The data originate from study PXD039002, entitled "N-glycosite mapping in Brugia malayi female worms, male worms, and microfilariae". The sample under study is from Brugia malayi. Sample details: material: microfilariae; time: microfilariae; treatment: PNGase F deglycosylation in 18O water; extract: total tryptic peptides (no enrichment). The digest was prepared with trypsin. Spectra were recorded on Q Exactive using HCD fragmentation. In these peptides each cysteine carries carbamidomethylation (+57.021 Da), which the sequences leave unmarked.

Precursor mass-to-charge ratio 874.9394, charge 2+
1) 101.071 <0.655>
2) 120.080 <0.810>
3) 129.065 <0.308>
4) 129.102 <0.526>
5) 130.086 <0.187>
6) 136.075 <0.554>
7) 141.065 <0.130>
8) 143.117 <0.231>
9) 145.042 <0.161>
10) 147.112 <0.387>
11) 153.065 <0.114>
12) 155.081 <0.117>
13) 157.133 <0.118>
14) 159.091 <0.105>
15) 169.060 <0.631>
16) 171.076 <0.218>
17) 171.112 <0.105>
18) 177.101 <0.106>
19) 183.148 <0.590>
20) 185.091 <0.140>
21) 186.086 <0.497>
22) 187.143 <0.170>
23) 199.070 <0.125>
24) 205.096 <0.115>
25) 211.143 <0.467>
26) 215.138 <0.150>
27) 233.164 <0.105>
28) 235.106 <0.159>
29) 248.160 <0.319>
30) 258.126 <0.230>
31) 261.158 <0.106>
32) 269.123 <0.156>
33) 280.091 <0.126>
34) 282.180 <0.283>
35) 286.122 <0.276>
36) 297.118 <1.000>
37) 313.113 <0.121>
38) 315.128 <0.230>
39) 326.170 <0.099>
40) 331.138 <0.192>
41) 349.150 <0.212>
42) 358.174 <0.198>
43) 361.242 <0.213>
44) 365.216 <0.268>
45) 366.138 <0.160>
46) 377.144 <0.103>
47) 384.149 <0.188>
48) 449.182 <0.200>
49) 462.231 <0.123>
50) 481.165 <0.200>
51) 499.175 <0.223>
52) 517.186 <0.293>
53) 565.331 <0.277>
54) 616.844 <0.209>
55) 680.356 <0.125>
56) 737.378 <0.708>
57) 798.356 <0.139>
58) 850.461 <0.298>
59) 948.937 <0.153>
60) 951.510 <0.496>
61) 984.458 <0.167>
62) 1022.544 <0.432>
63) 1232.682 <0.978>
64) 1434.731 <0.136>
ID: EGQSDPLATIGDGFLTK
How sure: 0.99
Next best: none in contention
PTMs: none
Molecular formula: C76H121N19O28
Monoisotopic mass: 1747.8628 Da
Mass error: +0.8 ppm
Backbone bonds with an ion: 11 of 16
Protein: non-specific serine/threonine protein kinase (bma-unc-22, A0A0K0JSP5)
Precursor neutral mass: 1747.864 Da
Order not shown by the fragments: E1-Q3, S4-D5, P6-L7, G13-F14
Annotated peaks:
1) 101.071 <0.655> imm. Q
2) 120.080 <0.810> imm. F
3) 129.065 <0.308> ?
4) 129.102 <0.526> y1-H2O
5) 130.086 <0.187> y1-NH3
6) 136.075 <0.554> ?
7) 141.065 <0.130> ?
8) 143.117 <0.231> int IG-CO
9) 145.042 <0.161> ?
10) 147.112 <0.387> y1
11) 153.065 <0.114> ?
12) 155.081 <0.117> ?
13) 157.133 <0.118> ?
14) 159.091 <0.105> ?
15) 169.060 <0.631> b2-H2O
16) 171.076 <0.218> ?
17) 171.112 <0.105> int IG
18) 177.101 <0.106> int GF-CO
19) 183.148 <0.590> int PL-CO
20) 185.091 <0.140> ?
21) 186.086 <0.497> int GQ
22) 187.143 <0.170> int TI-CO
23) 199.070 <0.125> ?
24) 205.096 <0.115> int GF
25) 211.143 <0.467> int PL
26) 215.138 <0.150> int TI
27) 233.164 <0.105> int FL-CO
28) 235.106 <0.159> ?
29) 248.160 <0.319> y2
30) 258.126 <0.230> ?
31) 261.158 <0.106> int FL
32) 269.123 <0.156> ?
33) 280.091 <0.126> ?
34) 282.180 <0.283> int PLA
35) 286.122 <0.276> ?
36) 297.118 <1.000> b3-H2O
37) 313.113 <0.121> ?
38) 315.128 <0.230> b3
39) 326.170 <0.099> int DPL
40) 331.138 <0.192> ?
41) 349.150 <0.212> ?
42) 358.174 <0.198> ?
43) 361.242 <0.213> y3
44) 365.216 <0.268> ?
45) 366.138 <0.160> ?
46) 377.144 <0.103> int GDGF
47) 384.149 <0.188> b4-H2O
48) 449.182 <0.200> ?
49) 462.231 <0.123> ?
50) 481.165 <0.200> ?
51) 499.175 <0.223> b5-H2O
52) 517.186 <0.293> b5
53) 565.331 <0.277> y5
54) 616.844 <0.209> y12++
55) 680.356 <0.125> y6
56) 737.378 <0.708> y7
57) 798.356 <0.139> b8
58) 850.461 <0.298> y8
59) 948.937 <0.153> ?
60) 951.510 <0.496> y9
61) 984.458 <0.167> ?
62) 1022.544 <0.432> y10
63) 1232.682 <0.978> y12
64) 1434.731 <0.136> y14